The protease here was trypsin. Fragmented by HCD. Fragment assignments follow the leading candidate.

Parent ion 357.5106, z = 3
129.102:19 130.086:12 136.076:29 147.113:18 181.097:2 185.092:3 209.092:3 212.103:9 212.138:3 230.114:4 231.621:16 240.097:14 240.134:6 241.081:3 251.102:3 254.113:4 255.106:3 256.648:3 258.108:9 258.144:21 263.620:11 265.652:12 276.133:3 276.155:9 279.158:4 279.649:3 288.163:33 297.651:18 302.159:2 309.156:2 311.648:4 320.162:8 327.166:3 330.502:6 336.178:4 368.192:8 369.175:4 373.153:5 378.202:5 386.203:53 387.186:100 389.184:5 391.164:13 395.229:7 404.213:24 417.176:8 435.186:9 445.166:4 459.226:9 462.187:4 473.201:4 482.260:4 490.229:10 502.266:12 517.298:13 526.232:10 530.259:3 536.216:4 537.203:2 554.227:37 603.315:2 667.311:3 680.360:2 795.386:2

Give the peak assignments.
129.102: y1-18
130.086: y1-17
136.076: immonium Y
147.113: y1
212.138: b2-64
230.114: int. QE-28
240.097: int. QE-18
258.108: int. QE
258.144: y2-18
276.155: y2
327.166: b3-64
336.178: p-64^3+
373.153: b3-18
386.203: y3-18
387.186: y3-17
389.184: b6-18^2+
391.164: b3
404.213: y3
490.229: b4-64
517.298: y4
526.232: a4
536.216: b4-18
537.203: b4-17
554.227: b4
603.315: b5-64
667.311: b5
680.360: y5

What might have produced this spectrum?
#1 M(ox)KDYLQEK - confident, 99%

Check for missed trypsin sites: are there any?
Yes: after K2 (1 in all).

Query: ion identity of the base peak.
The ion y3-17 gives the peak at m/z 387.186; it corresponds to the last 3 residues (QEK), charge 1+ after loss of ammonia.

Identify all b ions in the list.
b3, b4 and b5.

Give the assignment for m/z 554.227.
That's b4 at m/z 554.227, in other words the first 4 residues (MKDY), charge 1+.